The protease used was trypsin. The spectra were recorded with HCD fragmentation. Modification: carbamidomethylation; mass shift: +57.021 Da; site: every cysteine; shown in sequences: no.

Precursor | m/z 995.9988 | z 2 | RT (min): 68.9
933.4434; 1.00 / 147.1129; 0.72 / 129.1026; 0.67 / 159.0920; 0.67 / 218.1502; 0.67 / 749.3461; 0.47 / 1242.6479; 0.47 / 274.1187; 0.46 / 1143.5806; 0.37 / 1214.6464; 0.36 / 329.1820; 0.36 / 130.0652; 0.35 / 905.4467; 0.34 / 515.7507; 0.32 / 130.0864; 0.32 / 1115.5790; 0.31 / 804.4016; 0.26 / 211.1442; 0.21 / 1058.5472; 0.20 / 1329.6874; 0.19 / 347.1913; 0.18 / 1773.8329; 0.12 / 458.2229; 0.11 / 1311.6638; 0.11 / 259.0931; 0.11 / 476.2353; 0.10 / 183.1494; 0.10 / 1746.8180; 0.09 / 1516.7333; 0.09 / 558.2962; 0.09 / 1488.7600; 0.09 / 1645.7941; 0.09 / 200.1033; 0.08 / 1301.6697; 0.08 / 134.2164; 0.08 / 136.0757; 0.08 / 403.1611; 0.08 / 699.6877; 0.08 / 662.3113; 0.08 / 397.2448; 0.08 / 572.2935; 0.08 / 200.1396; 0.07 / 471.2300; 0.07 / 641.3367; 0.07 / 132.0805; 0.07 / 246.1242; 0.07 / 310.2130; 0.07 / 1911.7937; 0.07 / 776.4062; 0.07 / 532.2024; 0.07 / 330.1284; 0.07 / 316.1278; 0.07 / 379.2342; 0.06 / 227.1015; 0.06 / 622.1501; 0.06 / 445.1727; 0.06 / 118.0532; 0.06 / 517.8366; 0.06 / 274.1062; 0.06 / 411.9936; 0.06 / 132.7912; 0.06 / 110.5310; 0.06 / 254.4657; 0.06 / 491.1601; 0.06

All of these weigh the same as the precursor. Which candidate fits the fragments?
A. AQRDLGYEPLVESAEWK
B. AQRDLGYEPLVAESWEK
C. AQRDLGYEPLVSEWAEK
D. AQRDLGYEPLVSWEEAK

AQRDLGYEPLVSWEEAK, option D. Compare the matched b and y ions: 12 for A, 12 for B, 15 for C and 18 for D.

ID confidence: 0.99
Fragment annotation:
933.44	b8
147.11	y1
129.10	y1-H2O
159.09	W immonium
218.15	y2
749.35	y6
1242.65	b11
274.12	SW internal
1143.58	b10
1214.65	a11
329.18	y3-H2O
905.45	a8
515.75	b9^2+
130.09	y1-NH3
1115.58	a10
804.40	b7
211.14	PL internal
1058.55	y9
1329.69	b12
347.19	y3
1773.83	b15
458.22	y4-H2O
1311.66	b12-H2O
259.09	EE internal
476.24	y4
183.15	PL-CO internal
200.10	b2
136.08	Y immonium
403.16	SWE internal
662.31	y5
397.24	PLVS internal
572.29	b10^2+
200.14	y2-H2O
471.23	b4
641.34	b6
246.12	SW-CO internal
310.21	PLV internal
776.41	a7
532.20	SWEE internal
330.13	EEA internal
316.13	WE internal
227.10	EP internal
445.17	WEE internal